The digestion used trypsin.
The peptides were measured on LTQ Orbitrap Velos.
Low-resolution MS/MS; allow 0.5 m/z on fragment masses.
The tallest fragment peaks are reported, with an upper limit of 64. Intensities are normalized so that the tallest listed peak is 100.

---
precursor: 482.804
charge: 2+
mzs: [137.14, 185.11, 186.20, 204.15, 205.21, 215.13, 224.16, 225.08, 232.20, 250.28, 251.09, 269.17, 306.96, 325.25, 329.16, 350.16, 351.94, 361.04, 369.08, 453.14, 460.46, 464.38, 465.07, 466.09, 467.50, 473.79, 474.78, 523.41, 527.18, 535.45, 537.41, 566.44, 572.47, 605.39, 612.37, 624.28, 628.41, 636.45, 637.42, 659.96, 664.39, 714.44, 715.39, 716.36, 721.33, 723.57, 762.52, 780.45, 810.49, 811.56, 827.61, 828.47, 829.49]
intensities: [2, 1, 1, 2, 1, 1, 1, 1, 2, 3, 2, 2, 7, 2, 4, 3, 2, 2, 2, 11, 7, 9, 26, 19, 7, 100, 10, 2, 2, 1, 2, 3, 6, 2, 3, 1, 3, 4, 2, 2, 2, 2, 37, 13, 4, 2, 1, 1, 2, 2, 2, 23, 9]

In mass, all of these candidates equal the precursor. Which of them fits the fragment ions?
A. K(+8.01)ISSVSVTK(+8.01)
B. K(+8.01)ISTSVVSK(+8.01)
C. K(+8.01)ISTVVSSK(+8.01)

Option: C; peptide: K(+8.01)ISTVVSSK(+8.01). For the b and y ions, the match counts are 6 for A, 8 for B and 12 for C.

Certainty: 99%
Marked peaks: 473.79: precursor-H2O 2+ | 715.39: y7 | 828.47: y8 | 716.36: y7 isotope | 829.49: y8 isotope | 329.16: y3 | 636.45: b6 | 250.28: b2 | 628.41: y6 | 269.17: b5 2+ | 537.41: b5 | 637.42: b6 isotope